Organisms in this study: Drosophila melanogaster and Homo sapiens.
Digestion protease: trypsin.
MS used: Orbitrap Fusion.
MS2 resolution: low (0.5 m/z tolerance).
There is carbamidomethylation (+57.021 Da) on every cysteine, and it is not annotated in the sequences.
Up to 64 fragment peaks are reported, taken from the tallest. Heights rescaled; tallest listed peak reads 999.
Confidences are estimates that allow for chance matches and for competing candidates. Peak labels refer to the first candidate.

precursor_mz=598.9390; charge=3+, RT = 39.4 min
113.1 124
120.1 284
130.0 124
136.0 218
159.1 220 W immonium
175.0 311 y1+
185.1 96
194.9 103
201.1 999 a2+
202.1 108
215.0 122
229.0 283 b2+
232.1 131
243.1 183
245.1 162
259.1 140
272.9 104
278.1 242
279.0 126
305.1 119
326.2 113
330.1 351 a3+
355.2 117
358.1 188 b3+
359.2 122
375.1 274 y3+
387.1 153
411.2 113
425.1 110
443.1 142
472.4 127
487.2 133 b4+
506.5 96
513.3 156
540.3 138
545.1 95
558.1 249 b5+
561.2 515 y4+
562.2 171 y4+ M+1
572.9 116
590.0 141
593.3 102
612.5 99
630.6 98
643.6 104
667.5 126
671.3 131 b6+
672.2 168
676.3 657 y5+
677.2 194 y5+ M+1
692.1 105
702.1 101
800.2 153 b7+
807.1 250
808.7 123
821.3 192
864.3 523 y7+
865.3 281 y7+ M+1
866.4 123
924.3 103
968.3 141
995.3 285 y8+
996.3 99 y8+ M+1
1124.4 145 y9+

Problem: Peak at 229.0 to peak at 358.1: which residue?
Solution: The observed gap, 129.1, agrees with the residue mass of glutamate (E), 129.0.

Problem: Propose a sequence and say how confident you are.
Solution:
1. DLEEALEMGMDWSLR (almost certain)